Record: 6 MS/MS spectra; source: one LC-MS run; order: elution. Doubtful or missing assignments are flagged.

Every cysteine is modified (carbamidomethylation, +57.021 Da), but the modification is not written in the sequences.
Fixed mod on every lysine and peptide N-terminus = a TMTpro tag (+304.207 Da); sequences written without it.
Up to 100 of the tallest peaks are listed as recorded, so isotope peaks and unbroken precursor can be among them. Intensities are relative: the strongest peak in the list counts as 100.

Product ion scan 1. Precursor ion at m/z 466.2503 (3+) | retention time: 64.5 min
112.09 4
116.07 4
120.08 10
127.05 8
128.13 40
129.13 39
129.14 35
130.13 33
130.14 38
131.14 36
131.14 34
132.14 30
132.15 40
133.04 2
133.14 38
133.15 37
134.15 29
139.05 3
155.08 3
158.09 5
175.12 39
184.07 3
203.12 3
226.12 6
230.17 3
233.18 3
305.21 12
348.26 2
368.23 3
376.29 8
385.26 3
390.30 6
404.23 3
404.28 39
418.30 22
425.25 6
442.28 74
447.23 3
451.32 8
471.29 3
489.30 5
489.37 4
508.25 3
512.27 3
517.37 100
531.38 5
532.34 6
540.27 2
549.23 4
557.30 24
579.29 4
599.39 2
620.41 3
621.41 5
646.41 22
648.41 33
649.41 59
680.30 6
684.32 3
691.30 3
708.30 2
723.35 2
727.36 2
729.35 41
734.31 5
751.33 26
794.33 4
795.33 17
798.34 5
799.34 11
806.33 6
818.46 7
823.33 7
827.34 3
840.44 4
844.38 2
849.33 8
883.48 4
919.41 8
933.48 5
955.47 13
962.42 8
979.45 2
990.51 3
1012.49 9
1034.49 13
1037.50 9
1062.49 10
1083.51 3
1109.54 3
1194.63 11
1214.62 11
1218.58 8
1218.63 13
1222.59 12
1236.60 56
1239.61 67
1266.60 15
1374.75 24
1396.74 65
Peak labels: 175.12 -> y1 +R; 385.26 -> y3 +PL; 442.28 -> y4 +G; 557.30 -> y5 +D; 751.33 -> y7 +GD[Cation:Na]; 979.45 -> y9 +LD; 418.30 -> b1 +L; 531.38 -> b2 +L; 646.41 -> b3 +D; 840.44 -> b5 +GD[Cation:Na]; 955.47 -> b6 +D; 1012.49 -> b7 +G; 1109.54 -> b8 +P; 158.09 -> y1-NH3; 368.23 -> y3-NH3; 425.25 -> y4-NH3; 540.27 -> y5-NH3; 734.31 -> y7-NH3; 849.33 -> y8-NH3; 962.42 -> y9-NH3; 390.30 -> a1; 1396.74 -> precursor; 112.09 -> Imm-R-NH3; 305.21 -> tag ion; 128.13 -> reporter ion; 129.13 -> reporter ion; 129.14 -> reporter ion; 130.13 -> reporter ion; 130.14 -> reporter ion; 131.14 -> reporter ion; 131.14 -> reporter ion; 132.14 -> reporter ion; 132.15 -> reporter ion; 133.14 -> reporter ion; 133.15 -> reporter ion; 134.15 -> reporter ion
Best match: LLDGDDGPLR and a sodium ion in place of a proton (+21.982 Da), position not fixed by the fragments
Posterior probability: 90%

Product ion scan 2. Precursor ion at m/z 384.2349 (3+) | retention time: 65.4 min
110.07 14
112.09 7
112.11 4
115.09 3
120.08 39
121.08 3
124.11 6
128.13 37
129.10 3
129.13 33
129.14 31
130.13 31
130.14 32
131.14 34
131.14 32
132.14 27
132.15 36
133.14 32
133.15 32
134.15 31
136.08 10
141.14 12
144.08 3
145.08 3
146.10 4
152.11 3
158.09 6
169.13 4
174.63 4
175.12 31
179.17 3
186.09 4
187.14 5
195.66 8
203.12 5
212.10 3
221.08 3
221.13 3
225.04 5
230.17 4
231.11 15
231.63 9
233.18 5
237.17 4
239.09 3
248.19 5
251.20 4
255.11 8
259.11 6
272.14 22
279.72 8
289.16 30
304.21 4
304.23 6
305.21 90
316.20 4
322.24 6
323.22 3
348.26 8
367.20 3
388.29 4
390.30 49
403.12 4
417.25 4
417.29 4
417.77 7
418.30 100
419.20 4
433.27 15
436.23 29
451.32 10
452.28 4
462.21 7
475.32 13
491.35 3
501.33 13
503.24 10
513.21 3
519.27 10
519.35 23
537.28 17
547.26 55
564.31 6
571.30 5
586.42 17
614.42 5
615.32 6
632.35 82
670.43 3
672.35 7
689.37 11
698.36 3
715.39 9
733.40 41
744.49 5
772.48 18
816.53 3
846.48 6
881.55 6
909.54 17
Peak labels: 175.12 -> y1 +R; 289.16 -> y2 +N; 436.23 -> y3 +F; 519.27 -> y4 +T[Dehydrated]; 632.35 -> y5 +L; 733.40 -> y6 +T; 367.20 -> y6²⁺; 418.30 -> b1 +L; 519.35 -> b2 +T; 158.09 -> y1-NH3; 272.14 -> y2-NH3; 419.20 -> y3-NH3; 615.32 -> y5-NH3; 715.39 -> y6-H2O; 501.33 -> b2-H2O; 614.42 -> b3-H2O; 390.30 -> a1; 491.35 -> a2; 203.12 -> internal-T[Dehydrated]F-CO; 231.11 -> internal-T[Dehydrated]F; 112.09 -> Imm-R-NH3; 120.08 -> Imm-F; 305.21 -> tag ion; 128.13 -> reporter ion; 129.13 -> reporter ion; 129.14 -> reporter ion; 130.13 -> reporter ion; 130.14 -> reporter ion; 131.14 -> reporter ion; 131.14 -> reporter ion; 132.14 -> reporter ion; 132.15 -> reporter ion; 133.14 -> reporter ion; 133.15 -> reporter ion; 134.15 -> reporter ion; 121.08 -> Imm-F+i
Best match: LTLT[Dehydrated]FNR
Posterior probability: 80%

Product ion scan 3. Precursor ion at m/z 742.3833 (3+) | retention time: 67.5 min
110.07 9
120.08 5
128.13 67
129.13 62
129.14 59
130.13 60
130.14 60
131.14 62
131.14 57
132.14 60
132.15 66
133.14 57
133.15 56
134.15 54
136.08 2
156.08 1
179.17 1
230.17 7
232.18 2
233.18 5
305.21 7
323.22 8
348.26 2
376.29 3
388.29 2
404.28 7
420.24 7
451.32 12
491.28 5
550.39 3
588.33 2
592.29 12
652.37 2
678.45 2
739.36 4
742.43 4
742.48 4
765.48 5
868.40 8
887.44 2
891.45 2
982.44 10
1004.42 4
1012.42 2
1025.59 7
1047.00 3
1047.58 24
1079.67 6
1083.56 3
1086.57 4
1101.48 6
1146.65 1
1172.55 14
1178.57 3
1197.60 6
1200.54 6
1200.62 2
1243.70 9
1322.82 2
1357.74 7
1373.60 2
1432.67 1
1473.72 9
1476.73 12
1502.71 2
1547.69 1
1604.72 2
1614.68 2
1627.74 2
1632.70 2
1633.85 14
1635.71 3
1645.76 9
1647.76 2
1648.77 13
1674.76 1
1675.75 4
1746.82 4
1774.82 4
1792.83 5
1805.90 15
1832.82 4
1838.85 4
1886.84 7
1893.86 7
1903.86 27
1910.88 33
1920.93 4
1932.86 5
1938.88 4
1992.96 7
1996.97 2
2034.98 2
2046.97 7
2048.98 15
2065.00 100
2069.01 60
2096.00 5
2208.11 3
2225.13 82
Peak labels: no ion series assigned
Best match: unknown

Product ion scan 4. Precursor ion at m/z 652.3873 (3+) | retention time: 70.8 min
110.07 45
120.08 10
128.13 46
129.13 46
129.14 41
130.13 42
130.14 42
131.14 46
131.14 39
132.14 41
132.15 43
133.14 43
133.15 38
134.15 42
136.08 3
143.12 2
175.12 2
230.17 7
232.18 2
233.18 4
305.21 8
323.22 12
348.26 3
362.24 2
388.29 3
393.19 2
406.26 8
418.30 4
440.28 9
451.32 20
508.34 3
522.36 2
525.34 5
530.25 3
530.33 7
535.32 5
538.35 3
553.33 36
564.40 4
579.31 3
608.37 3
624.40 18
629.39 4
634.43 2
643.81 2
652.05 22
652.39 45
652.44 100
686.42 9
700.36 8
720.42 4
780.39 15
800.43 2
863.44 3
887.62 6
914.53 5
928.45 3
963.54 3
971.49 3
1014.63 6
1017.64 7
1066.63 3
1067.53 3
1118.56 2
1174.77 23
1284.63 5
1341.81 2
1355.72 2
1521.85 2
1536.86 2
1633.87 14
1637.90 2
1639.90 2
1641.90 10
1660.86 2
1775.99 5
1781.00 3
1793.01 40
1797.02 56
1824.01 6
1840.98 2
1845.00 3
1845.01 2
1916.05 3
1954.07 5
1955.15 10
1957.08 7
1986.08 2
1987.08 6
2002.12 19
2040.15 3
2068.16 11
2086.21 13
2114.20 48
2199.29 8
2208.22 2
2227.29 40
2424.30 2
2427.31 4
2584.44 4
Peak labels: 451.32 -> y1 +K; 564.40 -> y2 +L; 887.62 -> y5 +PLI; 1174.77 -> y7 +MR; 1536.86 -> y10 +SCD; 418.30 -> b1 +L; 780.39 -> b4 +SCD; 1067.53 -> b6 +MR; 652.05 -> precursor³⁺; 305.21 -> tag ion; 128.13 -> reporter ion; 129.13 -> reporter ion; 129.14 -> reporter ion; 130.13 -> reporter ion; 130.14 -> reporter ion; 131.14 -> reporter ion; 131.14 -> reporter ion; 132.14 -> reporter ion; 132.15 -> reporter ion; 133.14 -> reporter ion; 133.15 -> reporter ion; 134.15 -> reporter ion; 652.39 -> precursor³⁺+i
Best match: LSCDMRPLILK isolated at M+1
Posterior probability: 85%
Modified residues: only the fixed ones; Monoisotopic mass: 1953.1401 Da; Intensity explained: 48%; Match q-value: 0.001

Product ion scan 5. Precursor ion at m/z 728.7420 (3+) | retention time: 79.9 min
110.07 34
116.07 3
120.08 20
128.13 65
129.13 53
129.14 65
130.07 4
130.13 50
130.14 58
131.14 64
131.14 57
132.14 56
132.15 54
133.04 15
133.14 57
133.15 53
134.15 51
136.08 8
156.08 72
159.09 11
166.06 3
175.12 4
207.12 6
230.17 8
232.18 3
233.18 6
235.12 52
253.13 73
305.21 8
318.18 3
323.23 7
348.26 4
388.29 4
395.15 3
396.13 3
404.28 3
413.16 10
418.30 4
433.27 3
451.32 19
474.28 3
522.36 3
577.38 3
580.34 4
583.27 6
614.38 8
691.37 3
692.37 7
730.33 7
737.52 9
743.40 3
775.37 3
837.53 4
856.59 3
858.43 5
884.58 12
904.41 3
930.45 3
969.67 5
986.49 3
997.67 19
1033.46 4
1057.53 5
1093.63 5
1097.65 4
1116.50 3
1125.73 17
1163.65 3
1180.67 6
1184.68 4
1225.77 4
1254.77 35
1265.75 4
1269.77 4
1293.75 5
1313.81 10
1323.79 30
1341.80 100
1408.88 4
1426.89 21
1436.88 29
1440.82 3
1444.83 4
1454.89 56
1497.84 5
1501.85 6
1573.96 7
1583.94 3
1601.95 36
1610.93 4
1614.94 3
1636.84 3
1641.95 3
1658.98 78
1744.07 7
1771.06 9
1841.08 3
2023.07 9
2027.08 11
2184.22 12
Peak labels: 156.08 -> y1 +H; 253.13 -> y2 +P; 413.16 -> y3 +C; 583.27 -> y5 +GL; 930.45 -> y8 +SIF; 737.52 -> b1 +K; 884.58 -> b2 +F; 997.67 -> b3 +I; 1125.73 -> b4 +Q; 1254.77 -> b5 +E; 1341.80 -> b6 +S; 1454.89 -> b7 +I; 1601.95 -> b8 +F; 1658.98 -> b9 +G; 235.12 -> y2-H2O; 395.15 -> y3-H2O; 1323.79 -> b6-H2O; 1436.88 -> b7-H2O; 1583.94 -> b8-H2O; 1641.95 -> b9-NH3; 856.59 -> a2; 969.67 -> a3; 1313.81 -> a6; 1426.89 -> a7; 1573.96 -> a8; 2184.22 -> precursor; 318.18 -> internal-IFG; 110.07 -> Imm-H; 120.08 -> Imm-F; 133.04 -> Imm-C(cam); 305.21 -> tag ion; 128.13 -> reporter ion; 129.13 -> reporter ion; 129.14 -> reporter ion; 130.13 -> reporter ion; 130.14 -> reporter ion; 131.14 -> reporter ion; 131.14 -> reporter ion; 132.14 -> reporter ion; 132.15 -> reporter ion; 133.14 -> reporter ion; 133.15 -> reporter ion; 134.15 -> reporter ion
Best match: KFIQESIFGLCPH
Posterior probability: 99%
Modified residues: only the fixed ones; Monoisotopic mass: 2183.2058 Da; Intensity explained: 84%; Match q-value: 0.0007

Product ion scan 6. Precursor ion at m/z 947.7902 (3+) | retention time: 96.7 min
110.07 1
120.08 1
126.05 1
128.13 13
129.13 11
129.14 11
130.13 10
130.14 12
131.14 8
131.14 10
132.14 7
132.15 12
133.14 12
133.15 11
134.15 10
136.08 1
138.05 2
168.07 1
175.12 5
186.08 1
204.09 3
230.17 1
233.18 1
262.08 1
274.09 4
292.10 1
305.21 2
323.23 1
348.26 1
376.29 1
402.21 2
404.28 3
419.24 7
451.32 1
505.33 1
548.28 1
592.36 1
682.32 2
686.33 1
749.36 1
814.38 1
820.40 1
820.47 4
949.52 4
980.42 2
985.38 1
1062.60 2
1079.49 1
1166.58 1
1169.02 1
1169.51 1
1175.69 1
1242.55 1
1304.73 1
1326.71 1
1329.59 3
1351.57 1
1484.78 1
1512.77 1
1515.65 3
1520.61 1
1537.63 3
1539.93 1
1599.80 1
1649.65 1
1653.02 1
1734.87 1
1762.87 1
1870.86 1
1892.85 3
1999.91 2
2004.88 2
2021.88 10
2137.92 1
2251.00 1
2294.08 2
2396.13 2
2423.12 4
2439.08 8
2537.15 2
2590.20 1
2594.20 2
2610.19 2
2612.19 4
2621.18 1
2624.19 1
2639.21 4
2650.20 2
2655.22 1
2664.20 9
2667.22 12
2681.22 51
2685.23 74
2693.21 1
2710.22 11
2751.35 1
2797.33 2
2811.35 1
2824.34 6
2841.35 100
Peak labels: 175.12 -> y1 +R; 419.24 -> y3 +PF; 548.28 -> y4 +E; 749.36 -> y6 +SN; 820.40 -> y7 +A; 980.42 -> y8 +C; 1079.49 -> y9 +V; 1242.55 -> y10 +Y; 1329.59 -> y11 +S; 1515.65 -> y13 +GE; 1892.85 -> y16 +LLE[Cation:Na]; 2021.88 -> y17 +E; 1169.02 -> y20²⁺ +SLD; 404.28 -> b1 +V; 505.33 -> b2 +T; 592.36 -> b3 +S; 820.47 -> b5 +LD; 949.52 -> b6 +E; 1062.60 -> b7 +L; 1175.69 -> b8 +L; 1326.71 -> b9 +E[Cation:Na]; 1512.77 -> b11 +GE; 1599.80 -> b12 +S; 1762.87 -> b13 +Y; 2294.08 -> b18; 2423.12 -> b19 +E; 402.21 -> y3-NH3; 1649.65 -> y14-NH3; 2004.88 -> y17-NH3; 2650.20 -> b21-NH3; 376.29 -> a1; 1484.78 -> a11; 1734.87 -> a13; 2841.35 -> precursor; 120.08 -> Imm-F; 136.08 -> Imm-Y; 305.21 -> tag ion; 128.13 -> reporter ion; 129.13 -> reporter ion; 129.14 -> reporter ion; 130.13 -> reporter ion; 130.14 -> reporter ion; 131.14 -> reporter ion; 131.14 -> reporter ion; 132.14 -> reporter ion; 132.15 -> reporter ion; 133.14 -> reporter ion; 133.15 -> reporter ion; 134.15 -> reporter ion
Best match: VTSLDELLEGESYVCASNEPFR + a sodium ion in place of a proton (+21.982 Da) (site open)
Posterior probability: 90%

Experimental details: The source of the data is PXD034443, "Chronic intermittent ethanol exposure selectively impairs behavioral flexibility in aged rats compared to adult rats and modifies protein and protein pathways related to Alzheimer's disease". The biological material was derived from Rattus norvegicus. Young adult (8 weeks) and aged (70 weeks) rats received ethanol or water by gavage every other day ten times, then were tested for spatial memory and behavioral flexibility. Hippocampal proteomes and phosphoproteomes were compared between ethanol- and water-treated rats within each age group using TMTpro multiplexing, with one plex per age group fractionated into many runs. Recorded for this sample: material: hippocampus; time: aged (70 weeks old at start); tmt mix: ethanol gavage and water gavage rats; fraction: 19. Proteolysis was carried out with trypsin. MS instrument: Q Exactive HF.